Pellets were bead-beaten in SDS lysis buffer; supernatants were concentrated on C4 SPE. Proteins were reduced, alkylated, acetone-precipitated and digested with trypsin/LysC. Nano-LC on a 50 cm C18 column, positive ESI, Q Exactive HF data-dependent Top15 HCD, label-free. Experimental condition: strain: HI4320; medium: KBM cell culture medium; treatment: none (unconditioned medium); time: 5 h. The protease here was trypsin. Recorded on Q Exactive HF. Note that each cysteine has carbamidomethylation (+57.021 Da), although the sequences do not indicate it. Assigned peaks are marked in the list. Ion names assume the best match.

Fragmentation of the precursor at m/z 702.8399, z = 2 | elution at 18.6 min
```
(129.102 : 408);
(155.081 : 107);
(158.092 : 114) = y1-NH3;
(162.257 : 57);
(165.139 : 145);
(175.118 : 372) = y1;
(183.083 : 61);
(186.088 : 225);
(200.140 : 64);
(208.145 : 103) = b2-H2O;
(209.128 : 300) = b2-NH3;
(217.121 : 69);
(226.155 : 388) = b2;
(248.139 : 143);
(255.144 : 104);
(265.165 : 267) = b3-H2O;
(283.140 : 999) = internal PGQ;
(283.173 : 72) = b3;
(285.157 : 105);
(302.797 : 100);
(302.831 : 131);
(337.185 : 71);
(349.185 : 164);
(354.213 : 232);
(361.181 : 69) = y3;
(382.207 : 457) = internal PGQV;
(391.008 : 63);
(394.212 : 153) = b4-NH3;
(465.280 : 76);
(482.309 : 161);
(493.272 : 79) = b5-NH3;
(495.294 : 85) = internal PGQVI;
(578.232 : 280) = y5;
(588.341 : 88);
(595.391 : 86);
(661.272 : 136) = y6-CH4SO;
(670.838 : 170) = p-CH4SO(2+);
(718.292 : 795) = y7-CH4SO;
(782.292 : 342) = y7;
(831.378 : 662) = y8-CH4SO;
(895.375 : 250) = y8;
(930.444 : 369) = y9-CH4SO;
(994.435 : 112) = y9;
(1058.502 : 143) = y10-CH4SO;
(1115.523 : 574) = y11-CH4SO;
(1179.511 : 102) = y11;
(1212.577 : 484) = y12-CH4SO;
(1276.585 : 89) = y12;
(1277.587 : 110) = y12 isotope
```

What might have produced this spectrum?
KPGQVIGM[Oxidation]GCGER (confidence 99%)

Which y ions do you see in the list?
y1, y3, y5, y7, y8, y9, y11 and y12.

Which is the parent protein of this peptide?
Glutamate--cysteine ligase (gshA, B4EUV9, Proteus mirabilis), residues 386 to 398.